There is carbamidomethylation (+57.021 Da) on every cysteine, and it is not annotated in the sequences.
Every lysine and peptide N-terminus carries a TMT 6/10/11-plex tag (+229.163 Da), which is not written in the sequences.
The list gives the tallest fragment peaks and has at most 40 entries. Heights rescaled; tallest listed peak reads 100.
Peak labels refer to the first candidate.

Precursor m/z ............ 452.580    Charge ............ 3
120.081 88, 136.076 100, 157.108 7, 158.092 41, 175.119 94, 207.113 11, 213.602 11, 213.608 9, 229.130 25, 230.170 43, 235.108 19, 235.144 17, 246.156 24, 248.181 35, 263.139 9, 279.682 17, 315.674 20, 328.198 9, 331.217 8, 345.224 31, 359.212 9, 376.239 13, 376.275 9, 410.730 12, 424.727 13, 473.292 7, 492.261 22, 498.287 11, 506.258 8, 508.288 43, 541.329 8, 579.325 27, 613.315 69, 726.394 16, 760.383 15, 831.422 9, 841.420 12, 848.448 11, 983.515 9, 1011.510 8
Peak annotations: 120.08 = F immonium; 136.08 = Y immonium; 157.11 = y1-H2O; 158.09 = y1-NH3; 175.12 = y1; 207.11 = internal AY-CO; 229.13 = y2-NH3; 230.17 = tag ion; 235.11 = internal AY; 235.14 = internal YV-CO; 246.16 = y2; 263.14 = internal YV; 315.67 = b3++; 328.20 = y3-NH3; 331.22 = a1; 345.22 = y3; 359.21 = b1; 424.73 = b5++; 498.29 = b2-NH3; 506.26 = b6++; 508.29 = y4; 579.33 = y5; 613.32 = b3-NH3; 726.39 = y6; 760.38 = b4-NH3; 831.42 = b5-NH3; 841.42 = y7; 848.45 = b5; 983.52 = a6; 1011.51 = b6
Top hit: ERDFAYVAR [high]
Mods: only the fixed ones
Calculated monoisotopic mass: 1354.7196 Da
Cleavages seen: 8 of 8
Measured neutral mass: 1354.718 Da
Order not fixed by the main ion series: none

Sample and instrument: This sample is of Mus musculus origin. Experimental condition: run type: fraction series; material: hippocampus; time: 12 months of age; extract: RIPA-insoluble fraction (8 M urea, 2% SDS); tmt mix: wild type and N40K transgenic; fraction: 30. Digestion: trypsin. MS2 spectra: HCD, acquired on Q Exactive HF.